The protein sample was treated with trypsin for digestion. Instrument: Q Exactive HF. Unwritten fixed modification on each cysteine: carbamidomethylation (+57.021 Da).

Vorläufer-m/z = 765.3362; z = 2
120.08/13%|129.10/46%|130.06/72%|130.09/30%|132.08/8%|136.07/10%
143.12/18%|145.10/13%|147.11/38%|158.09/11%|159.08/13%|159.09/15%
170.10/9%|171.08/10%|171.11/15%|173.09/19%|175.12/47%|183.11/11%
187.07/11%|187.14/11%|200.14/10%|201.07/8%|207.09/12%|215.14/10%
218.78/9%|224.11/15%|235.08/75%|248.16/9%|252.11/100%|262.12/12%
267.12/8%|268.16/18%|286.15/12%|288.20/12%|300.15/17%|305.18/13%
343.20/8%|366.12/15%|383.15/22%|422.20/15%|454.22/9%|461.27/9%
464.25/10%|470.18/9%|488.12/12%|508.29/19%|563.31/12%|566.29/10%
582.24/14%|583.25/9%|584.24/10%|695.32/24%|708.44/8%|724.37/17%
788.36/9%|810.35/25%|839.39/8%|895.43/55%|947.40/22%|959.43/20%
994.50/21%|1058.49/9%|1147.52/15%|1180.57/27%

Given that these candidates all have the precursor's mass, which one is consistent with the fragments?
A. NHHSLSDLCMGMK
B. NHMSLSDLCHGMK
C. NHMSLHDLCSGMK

Answer: C
A count of matched b and y ions gives 2 for A, 6 for B and 10 for C.

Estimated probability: 99%
Ion assignments: 129.10 -> y1-H2O | 130.09 -> y1-NH3 | 147.11 -> y1 | 224.11 -> a2 | 235.08 -> b2-NH3 | 252.11 -> b2 | 366.12 -> b3-NH3 | 383.15 -> b3 | 422.20 -> y4 | 470.18 -> b4 | 582.24 -> y5 | 695.32 -> y6 | 810.35 -> y7 | 947.40 -> y8 | 1147.52 -> y10